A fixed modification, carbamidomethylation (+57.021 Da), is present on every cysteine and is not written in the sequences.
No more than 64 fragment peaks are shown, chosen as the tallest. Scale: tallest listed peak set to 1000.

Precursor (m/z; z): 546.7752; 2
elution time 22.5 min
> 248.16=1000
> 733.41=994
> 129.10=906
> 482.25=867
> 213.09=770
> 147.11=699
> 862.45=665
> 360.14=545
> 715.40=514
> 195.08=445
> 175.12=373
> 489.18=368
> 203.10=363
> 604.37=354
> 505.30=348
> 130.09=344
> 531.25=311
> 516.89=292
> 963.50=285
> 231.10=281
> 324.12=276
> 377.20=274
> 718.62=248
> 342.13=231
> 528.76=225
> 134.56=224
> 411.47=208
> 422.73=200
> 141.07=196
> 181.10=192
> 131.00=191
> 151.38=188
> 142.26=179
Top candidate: (+42.01)-STEEVKETK (99%)
Modified residues: acetylation on the N-terminus; Monoisotopic mass: 1091.5346 Da; Mass error: +1.1 ppm; Bonds covered: 8 of 8; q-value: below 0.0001
Annotated peaks:
147.11,y1
248.16,y2
377.20,y3
505.30,y4
604.37,y5
733.41,y6
862.45,y7
963.50,y8
482.25,y8++
231.10,b2
360.14,b3
489.18,b4
129.10,y1-H2O
130.09,y1-NH3
715.40,y6-H2O
422.73,y7-H2O++
213.09,b2-H2O
342.13,b3-H2O
203.10,a2

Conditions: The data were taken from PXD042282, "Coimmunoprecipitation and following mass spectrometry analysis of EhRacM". Sample source (organism): Entamoeba histolytica HM-1:IMSS. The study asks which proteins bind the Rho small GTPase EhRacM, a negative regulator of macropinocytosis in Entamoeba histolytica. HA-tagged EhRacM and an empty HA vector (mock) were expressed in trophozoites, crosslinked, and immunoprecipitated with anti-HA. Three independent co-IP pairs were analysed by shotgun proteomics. Sample details: strain: HM-1:IMSS; material: trophozoites; genotype: HA-EhRacM overexpression; treatment: DSP crosslinking; medium: BIS medium; extract: anti-HA co-immunoprecipitation eluate. Protein digestion was performed with trypsin. Measured on Orbitrap Fusion Lumos.